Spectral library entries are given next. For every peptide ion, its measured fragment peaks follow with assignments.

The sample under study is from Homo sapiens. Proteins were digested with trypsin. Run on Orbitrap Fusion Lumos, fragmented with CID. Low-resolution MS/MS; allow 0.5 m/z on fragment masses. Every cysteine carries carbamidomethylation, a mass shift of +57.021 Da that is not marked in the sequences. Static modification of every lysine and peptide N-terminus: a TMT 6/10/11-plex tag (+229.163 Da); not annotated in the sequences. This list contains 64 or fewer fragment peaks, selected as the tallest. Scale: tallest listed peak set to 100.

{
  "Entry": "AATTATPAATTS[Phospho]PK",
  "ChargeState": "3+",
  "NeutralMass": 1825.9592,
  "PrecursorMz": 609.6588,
  "mzs": [300.4,313.4,341.3,371.4,373.8,376.3,407.6,413.3,422.0,448.4,455.1,457.6,458.5,472.2,473.3,474.4,483.3,484.4,489.5,492.5,493.3,498.5,530.0,532.4,534.9,538.1,541.3,543.8,547.0,556.3,562.3,565.0,570.9,582.8,585.4,589.0,591.6,592.3,593.1,594.2,597.7,614.5,619.9,625.4,628.7,636.3,640.3,645.3,663.4,668.9,677.6,728.3,733.3,734.4,741.2,745.2,746.3,747.3,786.2,842.4,913.3,914.4,985.4,1086.7],
  "intensities": [2.9,4.8,3.7,6.0,4.6,4.3,2.9,5.5,12.9,14.0,3.3,22.4,5.3,3.2,100.0,11.0,5.8,6.7,3.8,4.0,25.0,23.8,2.9,21.9,13.1,10.8,32.5,38.3,6.1,5.3,6.4,32.7,15.5,5.4,41.6,6.1,6.0,51.1,3.5,3.8,99.5,5.5,65.3,9.3,20.6,3.9,21.5,8.3,3.1,9.7,14.5,3.0,7.5,4.1,11.6,2.9,45.3,5.1,2.9,9.8,3.0,12.1,10.0,6.0],
  "ion": ["","","","","","y1","","","y5 2+ or b7 2+","","","b8 2+ or y6 2+","","","y2","y2 13C","","","","","b9 2+","","","y8-H2O 2+","b10-H2O 2+","","y8 2+","b10 2+","","b4-H2O","","","","","b11-H2O 2+","","","y9 2+","","b11 2+","","","","","b12-H3PO4 2+ or y11-H3PO4 2+","","y3","b5","","b12-H2O 2+ or y11-H2O 2+","","","","","y4","","b6","b6 13C","","y5","y6","b8","b9","b10"]
}
Conf.: confident

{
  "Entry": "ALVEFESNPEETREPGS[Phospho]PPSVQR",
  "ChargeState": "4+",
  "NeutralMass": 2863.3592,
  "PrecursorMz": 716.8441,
  "mzs": [277.2,342.5,376.6,382.1,395.4,414.7,460.0,461.0,494.2,503.3,513.4,550.0,551.5,560.3,576.7,582.8,583.9,609.1,615.2,620.8,642.3,643.5,645.5,646.8,648.0,649.8,664.7,667.9,673.1,683.5,684.4,701.5,703.7,704.7,708.1,736.1,741.9,760.4,789.4,790.3,815.6,816.4,824.2,824.9,825.6,855.6,864.3,865.0,873.6,918.3,919.4,922.9,930.8,965.6,974.3,987.4,1005.4,1006.3,1039.4,1042.5,1102.4,1119.5,1120.5,1121.3],
  "intensities": [2.9,2.8,2.1,2.3,4.1,2.6,16.8,1.9,3.8,14.4,7.0,6.4,9.7,2.5,7.5,74.3,2.2,2.5,4.0,22.9,20.7,5.2,2.9,3.0,2.3,10.3,4.0,4.9,2.3,11.4,6.5,2.1,3.2,2.4,20.5,3.2,4.9,3.8,11.3,2.4,2.2,2.7,4.7,4.3,2.5,3.4,3.0,1.8,100.0,8.7,3.5,2.1,23.9,2.1,13.2,2.1,6.2,3.0,19.9,2.9,2.4,13.0,4.3,2.6],
  "ion": ["","","","","","","b6 2+","","","","b3","","","","","y15 3+","","","","y16 3+","b4","","y11 2+","y12-H3PO4 2+","","y17 3+","","","","y6","y6 13C","","","","","","","y13 2+","b5","b5 13C","","","","","","","","","y15 2+","b6","b6 13C","","b14 2+ or y16 2+","","y17 2+","","b7","b7 13C","","b17-H3PO4 2+","","b8","b8 13C",""]
}
Conf.: fairly confident

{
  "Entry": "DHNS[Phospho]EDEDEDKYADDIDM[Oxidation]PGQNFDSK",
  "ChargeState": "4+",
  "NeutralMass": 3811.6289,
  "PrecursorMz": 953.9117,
  "mzs": [463.2,464.2,552.9,561.5,578.2,579.3,635.0,692.4,725.3,726.3,773.3,810.9,822.0,838.3,839.3,840.4,848.8,849.5,865.7,877.0,880.8,889.0,892.2,898.0,898.6,905.3,909.4,913.8,914.9,920.7,921.6,936.3,938.4,941.9,943.5,945.2,986.2,992.4,997.7,1008.8,1018.3,1024.6,1025.7,1030.5,1047.0,1074.0,1079.5,1101.9,1117.7,1121.5,1122.4,1159.5,1215.8,1224.2,1242.9,1264.6,1273.8,1297.4,1298.2,1315.0,1337.7,1338.5,1347.0,1348.4],
  "intensities": [23.9,7.0,28.7,78.0,27.7,8.4,16.0,7.1,31.8,11.9,17.1,7.8,7.2,6.7,36.6,18.6,11.8,20.4,10.6,7.4,8.0,22.6,10.7,25.8,30.8,11.1,14.1,7.1,11.6,7.0,8.9,7.9,39.7,9.2,7.8,11.8,9.1,44.3,8.3,13.8,7.2,13.6,6.7,56.8,12.2,7.0,60.3,24.5,24.1,17.8,19.3,11.6,14.7,10.5,92.9,7.1,34.0,10.2,25.1,8.5,11.0,7.6,100.0,14.6],
  "ion": ["y2","","","y8 2+","y3","y3 13C","y9 2+","y10 2+","y4","y4 13C","y16 3+ or b15 3+","","","","y5","y5 13C","","","","","","","b5","","","","","","","","","y20 3+","","","","","","b21 3+","","b12 2+","","y7","y7 13C","","","","","b14 2+","b24 3+","y8","","y16 2+","b16 2+","b17-H3PO4 2+","","","","b18-H3PO4 2+","","","","","",""]
}
Conf.: fairly confident